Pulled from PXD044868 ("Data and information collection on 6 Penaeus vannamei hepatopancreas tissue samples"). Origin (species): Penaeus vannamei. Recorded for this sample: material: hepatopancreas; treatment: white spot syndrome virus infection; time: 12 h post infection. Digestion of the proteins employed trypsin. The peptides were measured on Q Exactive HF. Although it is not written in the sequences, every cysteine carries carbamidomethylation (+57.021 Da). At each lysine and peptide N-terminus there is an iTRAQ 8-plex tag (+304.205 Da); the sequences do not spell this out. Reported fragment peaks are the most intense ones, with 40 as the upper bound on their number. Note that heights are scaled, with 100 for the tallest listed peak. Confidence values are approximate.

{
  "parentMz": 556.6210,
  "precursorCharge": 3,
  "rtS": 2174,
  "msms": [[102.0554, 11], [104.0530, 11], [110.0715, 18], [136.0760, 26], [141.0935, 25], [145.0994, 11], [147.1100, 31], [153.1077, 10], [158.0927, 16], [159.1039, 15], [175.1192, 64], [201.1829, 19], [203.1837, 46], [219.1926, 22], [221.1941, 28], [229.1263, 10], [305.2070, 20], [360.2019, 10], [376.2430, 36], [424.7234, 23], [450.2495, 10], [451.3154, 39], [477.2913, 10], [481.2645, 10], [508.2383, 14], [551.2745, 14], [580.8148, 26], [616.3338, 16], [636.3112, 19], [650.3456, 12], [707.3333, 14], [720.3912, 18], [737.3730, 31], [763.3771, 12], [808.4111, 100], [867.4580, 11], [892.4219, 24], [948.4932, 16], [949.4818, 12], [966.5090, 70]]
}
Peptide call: REEELAQAMMR (confidence 99%)
Modifications: only the fixed ones; Monoisotopic mass: 1666.8438 Da; Error: -1.6 ppm; Backbone bonds with an ion: 6 of 10; Protein match: Putative myosin heavy chain, non-muscle-like (C7M84_023302, A0A3R7MQU7); Species: Penaeus vannamei; Order taken from the database: R1-E3, A6-Q7
Peak assignments:
| m/z | ion |
|---|---|
| 175.1192 | y1 |
| 580.8148 | b7(2+) |
| 424.7234 | b4(2+) |
| 158.0927 | y1-NH3 |
| 616.3338 | b8(2+) |
| 508.2383 | y4 |
| 707.3333 | y6 |
| 102.0554 | imm(E) |
| 104.0530 | imm(M) |
| 481.2645 | b5(2+) |
| 360.2019 | b3(2+) |